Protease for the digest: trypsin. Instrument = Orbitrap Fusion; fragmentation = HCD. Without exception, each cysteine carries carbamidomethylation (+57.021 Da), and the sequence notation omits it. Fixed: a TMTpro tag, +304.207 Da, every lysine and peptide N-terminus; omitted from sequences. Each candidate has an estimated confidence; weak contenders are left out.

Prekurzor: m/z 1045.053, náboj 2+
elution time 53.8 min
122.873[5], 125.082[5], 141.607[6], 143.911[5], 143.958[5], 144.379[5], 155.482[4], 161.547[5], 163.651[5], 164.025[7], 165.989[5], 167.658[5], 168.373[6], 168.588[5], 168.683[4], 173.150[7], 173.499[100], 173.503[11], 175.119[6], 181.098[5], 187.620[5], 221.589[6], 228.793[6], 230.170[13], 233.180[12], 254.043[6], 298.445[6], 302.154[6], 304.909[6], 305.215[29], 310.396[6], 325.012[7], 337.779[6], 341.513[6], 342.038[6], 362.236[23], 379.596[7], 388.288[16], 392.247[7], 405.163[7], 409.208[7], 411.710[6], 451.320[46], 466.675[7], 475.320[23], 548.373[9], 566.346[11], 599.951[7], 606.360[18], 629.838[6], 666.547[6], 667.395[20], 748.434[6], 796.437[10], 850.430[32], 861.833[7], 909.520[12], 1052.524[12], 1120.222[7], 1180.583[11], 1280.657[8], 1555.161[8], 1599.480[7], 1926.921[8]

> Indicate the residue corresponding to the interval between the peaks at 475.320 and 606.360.
The separation is 131.040, consistent with methionine (M) at residue mass 131.040.

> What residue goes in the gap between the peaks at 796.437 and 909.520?
They sit 113.083 apart, and that matches leucine or isoleucine (L/I) (residue mass 113.084).

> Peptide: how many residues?
Peptide length = 13 residues.

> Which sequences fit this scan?
* GLMEDTTQLETDK, probability 99%

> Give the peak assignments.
{"y1": 451.320, "y2": 566.346, "y3": 667.395, "y4": 796.437, "y5": 909.520, "b1": 362.236, "b2": 475.320, "b3": 606.360, "b5": 850.430, "b7": 1052.524, "b8": 1180.583, "tag ion": 305.215}

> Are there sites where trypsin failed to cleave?
None were missed.

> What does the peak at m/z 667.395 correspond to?
The annotation at m/z 667.395 is y3, which stands for the last 3 residues (TDK), charge 1+.

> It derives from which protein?
Tumor necrosis factor receptor superfamily member 21 (Tnfrsf21, D3ZF92), residues 496 to 508.

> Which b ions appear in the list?
b1, b2, b3, b5, b7 and b8.